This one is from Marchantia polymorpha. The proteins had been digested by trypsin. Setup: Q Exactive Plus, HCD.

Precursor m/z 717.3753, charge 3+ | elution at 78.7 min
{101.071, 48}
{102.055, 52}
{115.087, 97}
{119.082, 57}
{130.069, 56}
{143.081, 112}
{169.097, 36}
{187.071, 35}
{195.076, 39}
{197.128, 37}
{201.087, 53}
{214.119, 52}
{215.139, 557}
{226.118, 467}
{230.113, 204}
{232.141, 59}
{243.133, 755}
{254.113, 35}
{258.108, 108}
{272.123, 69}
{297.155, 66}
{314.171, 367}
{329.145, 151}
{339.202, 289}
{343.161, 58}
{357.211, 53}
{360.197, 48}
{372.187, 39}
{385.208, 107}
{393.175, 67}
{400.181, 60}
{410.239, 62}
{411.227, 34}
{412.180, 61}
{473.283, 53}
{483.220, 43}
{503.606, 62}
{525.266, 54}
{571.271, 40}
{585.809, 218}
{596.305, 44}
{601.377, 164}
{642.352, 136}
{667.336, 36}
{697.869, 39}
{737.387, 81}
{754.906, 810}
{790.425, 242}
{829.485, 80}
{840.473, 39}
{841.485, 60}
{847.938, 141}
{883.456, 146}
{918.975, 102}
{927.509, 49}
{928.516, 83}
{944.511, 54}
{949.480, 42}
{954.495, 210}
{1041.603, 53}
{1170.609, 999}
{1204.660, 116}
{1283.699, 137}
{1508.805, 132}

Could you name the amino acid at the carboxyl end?
Arginine (R).

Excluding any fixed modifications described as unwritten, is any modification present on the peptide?
No reportable modification.

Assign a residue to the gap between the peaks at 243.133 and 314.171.
The two peaks differ by 71.038; this matches alanine (A), residue mass 71.037.

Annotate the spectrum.
m/z 232.141: y2+
m/z 360.197: y3+
m/z 473.283: y4+
m/z 601.377: y5+
m/z 829.485: y7+
m/z 944.511: y8+
m/z 1170.609: y10+
m/z 585.809: y10++
m/z 1283.699: y11+
m/z 642.352: y11++
m/z 1508.805: y13+
m/z 754.906: y13++
m/z 790.425: y14++
m/z 847.938: y15++
m/z 883.456: y16++
m/z 918.975: y17++
m/z 954.495: y18++
m/z 243.133: b2+
m/z 314.171: b3+
m/z 385.208: b4+
m/z 571.271: b6+
m/z 697.869: y12-NH3++
m/z 215.139: a2+
m/z 357.211: a4+
m/z 115.087: int(AA-CO)
m/z 143.081: int(AA)
m/z 169.097: int(AP)
m/z 187.071: int(AD)
m/z 201.087: int(EA)
m/z 214.119: int(AAA)
m/z 226.118: int(PQ)
m/z 254.113: int(EAA-H2O)
m/z 258.108: int(AAD)
m/z 272.123: int(EAA)
m/z 297.155: int(APQ)
m/z 329.145: int(AAAD)
m/z 339.202: int(PQL)
m/z 343.161: int(EAAA)
m/z 410.239: int(APQL)
m/z 412.180: int(DAPQ)
m/z 101.071: immonium Q
m/z 102.055: immonium E

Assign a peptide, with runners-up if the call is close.
LEAAADAPQLPEDLDKLQGR (confidence 0.99)

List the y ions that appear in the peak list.
y2, y3, y4, y5, y7, y8, y10, y11, y13, y14, y15, y16, y17 and y18.